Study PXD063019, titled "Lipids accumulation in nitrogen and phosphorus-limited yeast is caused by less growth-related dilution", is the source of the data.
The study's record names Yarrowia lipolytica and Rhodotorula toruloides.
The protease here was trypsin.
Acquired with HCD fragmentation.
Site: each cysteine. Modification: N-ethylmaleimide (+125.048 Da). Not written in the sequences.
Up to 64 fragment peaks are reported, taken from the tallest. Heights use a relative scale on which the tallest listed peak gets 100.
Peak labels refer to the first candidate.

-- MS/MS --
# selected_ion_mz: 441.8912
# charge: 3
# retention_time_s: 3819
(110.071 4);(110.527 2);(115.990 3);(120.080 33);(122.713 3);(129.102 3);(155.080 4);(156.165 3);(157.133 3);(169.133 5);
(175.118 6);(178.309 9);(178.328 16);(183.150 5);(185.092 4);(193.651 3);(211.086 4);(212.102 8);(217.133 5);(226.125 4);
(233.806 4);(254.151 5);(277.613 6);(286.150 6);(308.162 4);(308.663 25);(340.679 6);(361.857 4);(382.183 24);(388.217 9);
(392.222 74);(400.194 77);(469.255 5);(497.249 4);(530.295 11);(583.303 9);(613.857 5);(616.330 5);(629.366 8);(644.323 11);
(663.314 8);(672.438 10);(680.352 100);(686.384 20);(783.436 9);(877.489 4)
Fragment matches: y1 (175.118) | y3 (469.255) | y4 (583.303) | y5 (680.352) | y5 2+ (340.679) | b2 (286.150) | b3 (400.194) | b4 (497.249) | b5 (644.323) | y5-NH3 (663.314) | b3-H2O (382.183) | internal NP (212.102) | immonium F (120.080)
Possible peptides:
1) ERNPFPNFFR 99%
Theoretical neutral mass: 1322.6520 Da
Precursor mass error: -0.2 ppm
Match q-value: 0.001
Observed mass: 1322.652 Da
Cleavage: one end was not made by the enzyme